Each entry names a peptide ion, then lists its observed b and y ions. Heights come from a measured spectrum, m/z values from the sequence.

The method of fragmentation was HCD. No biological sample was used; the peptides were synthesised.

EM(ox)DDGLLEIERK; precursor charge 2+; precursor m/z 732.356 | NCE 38
147.11 26 y1+
303.21 35 y2+
432.26 30 y3+
479.29 8 y8++
545.34 51 y4+
674.38 57 y5+
787.47 100 y6+
900.55 15 y7+
957.57 59 y8+
1072.60 24 y9+
1187.63 34 y10+

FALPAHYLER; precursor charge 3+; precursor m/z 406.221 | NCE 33
175.12 25 y1+
219.11 29 b2+
304.16 6 y2+
332.20 1 b3+
359.19 100 y5++
394.71 27 y6++
400.71 1 b7++
417.25 25 y3+
443.23 86 y7++
499.77 7 y8++
500.29 5 b5+
535.29 1 y9++
580.31 70 y4+
717.37 42 y5+
788.40 38 y6+
885.46 40 y7+

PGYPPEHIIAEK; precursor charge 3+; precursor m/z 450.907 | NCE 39
147.11 98 y1+
155.08 100 b2+
276.16 18 y2+
318.14 28 b3+
347.19 32 y3+
355.71 8 y6++
389.68 34 b7++
415.20 30 b4+
446.22 10 b8++
460.28 31 y4+
468.76 28 y8++
517.29 24 y9++
538.28 4 b10++
573.36 14 y5+
641.29 18 b6+
710.42 15 y6+
778.35 9 b7+
839.46 10 y7+
936.51 22 y8+
1033.57 10 y9+

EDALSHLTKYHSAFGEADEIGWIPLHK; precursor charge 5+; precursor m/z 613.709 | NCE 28
147.11 9 y1+
245.08 19 b2+
247.66 8 y4++
284.17 16 y7+++
284.17 16 y2+
304.20 3 y5++
316.11 8 b3+
397.24 8 y6++
425.75 24 y7++
482.29 8 y8++
494.31 100 y4+
546.81 3 y9++
553.27 3 b15+++
596.28 5 b16+++
604.33 7 y10++
607.39 34 y5+
619.96 4 b17+++
639.85 10 y11++
658.31 4 b18+++
704.37 6 y12++
732.88 4 y13++
733.37 8 y19+++
793.47 20 y6+
806.41 10 y14++
829.40 6 b15++
850.49 58 y7+
893.92 9 b16++
986.96 14 b18++
1051.48 10 b19++
1136.53 4 b21++

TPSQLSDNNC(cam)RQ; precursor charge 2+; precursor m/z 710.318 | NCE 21
414.20 29 b4+
463.21 25 y3+
527.28 40 b5+
611.27 44 y10++
637.28 100 b11++
659.79 91 y11++
691.29 50 y5+
729.34 36 b7+
806.32 44 y6+
893.35 66 y7+
1006.44 57 y8+
1134.50 21 y9+

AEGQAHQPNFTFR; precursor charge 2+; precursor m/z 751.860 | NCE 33
175.12 12 y1+
201.09 14 b2+
258.11 3 b3+
322.19 3 y2+
386.17 7 b4+
423.24 5 y3+
457.20 5 b5+
523.76 11 y8++
540.75 1 b10++
559.28 4 y9++
570.30 3 y4+
594.26 17 b6+
623.31 1 y10++
651.82 14 y11++
684.35 3 y5+
716.34 2 y12++
722.32 21 b7+
781.40 100 y6+
909.46 33 y7+
933.42 1 b9+
1046.52 26 y8+
1080.49 1 b10+
1117.55 14 y9+
1245.61 1 y10+
1302.63 3 y11+
1328.60 1 b12+

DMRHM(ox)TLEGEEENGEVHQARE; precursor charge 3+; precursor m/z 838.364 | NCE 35
148.06 12 y1+
304.16 15 y2+
320.66 45 y5++
344.14 15 b5++
370.20 13 y6++
375.20 40 y3+
394.66 36 b6++
403.18 22 b3+
451.20 7 b7++
463.23 9 y8++
503.26 67 y4+
515.73 16 b8++
520.25 10 y9++
540.23 21 b4+
544.24 12 b9++
584.77 6 y10++
608.76 21 b10++
640.32 100 y5+
673.28 14 b11++
687.27 7 b5+
737.80 5 b12++
739.38 45 y6+
788.32 7 b6+
868.43 18 y7+
901.40 9 b7+
925.45 41 y8+
1030.44 7 b8+
1039.49 32 y9+
1168.53 16 y10+

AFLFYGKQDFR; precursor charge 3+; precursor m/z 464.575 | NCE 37
175.12 12 y1+
219.11 22 y3++
219.11 22 b2+
283.14 23 y4++
322.19 100 y2+
332.20 1 b3+
347.19 4 y5++
375.70 10 y6++
437.21 8 y3+
457.23 14 y7++
478.26 1 b8++
530.76 7 y8++
565.27 24 y4+
587.31 1 y9++
693.37 9 y5+
750.39 58 y6+
913.45 35 y7+
1060.52 9 y8+

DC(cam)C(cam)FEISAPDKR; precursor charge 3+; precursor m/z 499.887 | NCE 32
152.11 2 y2++
175.12 24 y1+
258.15 41 y4++
276.06 27 b2+
293.67 13 y5++
303.21 97 y2+
337.19 14 y6++
393.73 19 y7++
418.24 8 y3+
436.10 15 b3+
458.25 12 y8++
515.29 72 y4+
531.78 25 y9++
583.16 7 b4+
586.33 31 y5+
611.80 31 y10++
673.36 100 y6+
691.81 2 y11++
712.21 16 b5+
786.45 37 y7+
825.29 2 b6+
915.49 26 y8+
1062.56 4 y9+

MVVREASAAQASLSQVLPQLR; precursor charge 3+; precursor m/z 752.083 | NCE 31
175.12 19 y1+
231.12 5 b2+
257.16 3 y4++
288.20 5 y2+
308.17 3 b5++
387.20 3 b7++
422.72 6 b8++
458.24 12 b9++
513.31 100 y4+
522.27 21 b10++
557.79 13 b11++
601.30 11 b12++
615.33 4 b5+
626.40 48 y5+
686.37 12 b6+
701.36 3 b14++
725.47 35 y6+
773.40 8 b7+
814.92 8 b16++
820.46 4 y16++
844.43 21 b8+
853.53 21 y7+
871.47 7 b17++
915.47 34 b9+
940.56 51 y8+
1043.53 18 b10+
1053.64 9 y9+
1114.57 13 b11+
1140.67 9 y10+
1201.60 11 b12+
1211.71 6 y11+
1314.68 5 b13+

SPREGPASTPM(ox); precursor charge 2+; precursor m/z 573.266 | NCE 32
166.05 10 y1+
185.09 1 b2+
263.11 100 y2+
312.66 1 b6++
341.19 1 b3+
348.18 1 b7++
364.15 5 y3+
391.69 1 b8++
442.22 1 b9++
451.19 1 y4+
470.24 1 b4+
490.74 1 b10++
527.26 2 b5+
529.75 1 y10++
619.28 1 y6+
624.31 1 b6+
676.30 1 y7+
695.35 15 b7+
782.38 7 b8+
883.43 55 b9+
961.44 1 y9+

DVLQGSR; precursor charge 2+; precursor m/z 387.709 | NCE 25
175.12 6 y1+
215.10 43 b2+
224.12 3 y4++
262.15 2 y2+
280.66 26 y5++
319.17 36 y3+
328.19 6 b3+
447.23 55 y4+
560.32 100 y5+